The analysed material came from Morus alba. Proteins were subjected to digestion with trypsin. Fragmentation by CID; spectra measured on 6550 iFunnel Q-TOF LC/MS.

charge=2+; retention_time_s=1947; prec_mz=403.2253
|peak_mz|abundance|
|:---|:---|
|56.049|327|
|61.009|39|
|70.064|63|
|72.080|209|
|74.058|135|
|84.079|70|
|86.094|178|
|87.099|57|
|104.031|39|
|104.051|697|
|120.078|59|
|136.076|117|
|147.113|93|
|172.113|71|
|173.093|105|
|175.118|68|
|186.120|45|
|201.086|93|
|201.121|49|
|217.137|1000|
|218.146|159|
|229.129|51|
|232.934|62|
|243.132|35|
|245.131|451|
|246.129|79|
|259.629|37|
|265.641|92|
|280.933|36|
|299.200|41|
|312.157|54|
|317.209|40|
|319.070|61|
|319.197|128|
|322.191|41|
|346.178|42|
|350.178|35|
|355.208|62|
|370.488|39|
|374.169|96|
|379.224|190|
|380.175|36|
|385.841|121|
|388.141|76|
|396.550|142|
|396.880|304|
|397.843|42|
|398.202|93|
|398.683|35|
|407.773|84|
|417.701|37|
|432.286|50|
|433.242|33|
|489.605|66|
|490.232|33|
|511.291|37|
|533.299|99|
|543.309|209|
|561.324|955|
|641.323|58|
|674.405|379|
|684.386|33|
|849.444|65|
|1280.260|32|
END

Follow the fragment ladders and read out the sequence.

Neutral mass 804.436 Da (precursor m/z 403.2253, 2+).

y series, C-terminal end first, starting from the mass of water plus a proton (19.018):
y1 147.113: +128.095 = K
y2 218.146: +71.033 = A
y3 319.197: +101.051 = T
y4 432.286: +113.089 = L/I
y5 561.324: +129.038 = E
y6 674.405: +113.081 = L/I
From the last y ion up to MH+: 131.04 = M

The b series goes from the N-terminus, and its starting value is a proton (1.007):
b2 245.131: +244.124 = perhaps F + P, or L/I + M (order unknown)
b3 374.169: +129.038 = E

The matched sequence, MIEITAK, has a theoretical mass of 804.442 Da. The ladders do not distinguish L from I.

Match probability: 0.90
Ions assigned:
ion	m/z
imm K-NH3	84.079
imm L/I	86.094
imm M	104.051
y1	147.113
internal TA	173.093
y2-NH3	201.121
a2	217.137
y2	218.146
internal IE	243.132
b2	245.131
y3	319.197
a3	346.178
b3	374.169
y4	432.286
y5-H2O	543.309
y5	561.324
b6-H2O	641.323
y6	674.405